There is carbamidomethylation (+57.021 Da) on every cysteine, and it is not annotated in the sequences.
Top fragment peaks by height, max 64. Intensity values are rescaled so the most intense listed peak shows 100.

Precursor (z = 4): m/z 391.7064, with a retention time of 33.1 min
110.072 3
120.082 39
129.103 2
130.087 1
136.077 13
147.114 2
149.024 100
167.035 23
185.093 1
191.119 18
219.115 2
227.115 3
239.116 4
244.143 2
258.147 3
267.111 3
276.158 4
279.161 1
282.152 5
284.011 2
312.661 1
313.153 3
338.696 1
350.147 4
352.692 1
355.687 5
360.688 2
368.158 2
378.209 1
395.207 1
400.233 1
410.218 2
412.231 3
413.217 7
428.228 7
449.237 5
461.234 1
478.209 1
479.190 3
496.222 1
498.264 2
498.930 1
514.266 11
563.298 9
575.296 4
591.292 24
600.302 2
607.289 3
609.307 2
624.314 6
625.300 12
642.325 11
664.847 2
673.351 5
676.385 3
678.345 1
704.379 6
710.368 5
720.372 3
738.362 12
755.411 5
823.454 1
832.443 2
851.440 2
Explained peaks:
immonium H 110.072
immonium F 120.082
y1-H2O+ 129.103
y1-NH3+ 130.087
immonium Y 136.077
y1+ 147.114
internal-PS 185.093
a2+ 191.119
b2+ 219.115
internal-TH 239.116
internal-SR 244.143
y2-H2O+ 258.147
internal-HE 267.111
y2+ 276.158
y5-H2O++ 312.661
y5-NH3++ 313.153
internal-THE-H2O 350.147
internal-THE 368.158
y6++ 378.209
y3-H2O+ 395.207
y3+ 413.217
internal-SRPS 428.228
y11+++ 449.237
internal-QTHE 496.222
y12+++ 498.264
y4+ 514.266
y5-H2O+ 624.314
y5-NH3+ 625.300
y5+ 642.325
y11++ 673.351
y6+ 755.411
Assignment: AFSRPSYLQTHEK
Certainty: 0.99
Next best: n/a
PTMs: none | Molecular formula: C70H106N20O21 | Mass error: +7.9 ppm | Share of listed intensity explained: 44% | Organism: Homo sapiens | Measured neutral mass: 1562.796 Da

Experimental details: The sample was taken from Homo sapiens. Protein cleavage by trypsin. Fragmentation type: HCD.